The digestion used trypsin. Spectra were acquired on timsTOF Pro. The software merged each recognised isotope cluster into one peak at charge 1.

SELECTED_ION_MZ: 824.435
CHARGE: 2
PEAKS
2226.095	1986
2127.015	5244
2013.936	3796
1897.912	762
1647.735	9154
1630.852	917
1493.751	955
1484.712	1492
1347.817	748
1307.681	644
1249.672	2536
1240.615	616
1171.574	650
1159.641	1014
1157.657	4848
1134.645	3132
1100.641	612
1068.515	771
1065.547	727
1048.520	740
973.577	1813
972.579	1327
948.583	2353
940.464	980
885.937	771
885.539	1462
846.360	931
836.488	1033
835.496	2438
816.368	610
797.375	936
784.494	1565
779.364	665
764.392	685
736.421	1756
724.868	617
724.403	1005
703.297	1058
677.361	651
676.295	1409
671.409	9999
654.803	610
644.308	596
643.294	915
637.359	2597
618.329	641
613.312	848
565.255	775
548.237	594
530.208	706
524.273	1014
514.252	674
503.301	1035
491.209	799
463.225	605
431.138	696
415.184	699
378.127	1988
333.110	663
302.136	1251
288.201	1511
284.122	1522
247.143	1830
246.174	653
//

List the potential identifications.
#1 N[Deamidated]DFIGQSTIPLNSLK 0.98

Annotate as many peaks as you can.
378.13,b3
491.21,b4
548.24,b5
671.41,y6
676.30,b6
784.49,y7
846.36,b8-H2O
885.54,y8
972.58,y9
1100.64,y10
1157.66,y11
1484.71,b14-NH3

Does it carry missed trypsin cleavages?
No.

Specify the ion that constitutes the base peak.
The peak at m/z 671.409 belongs to y6, i.e. the last 6 residues (PLNSLK), charge 1+.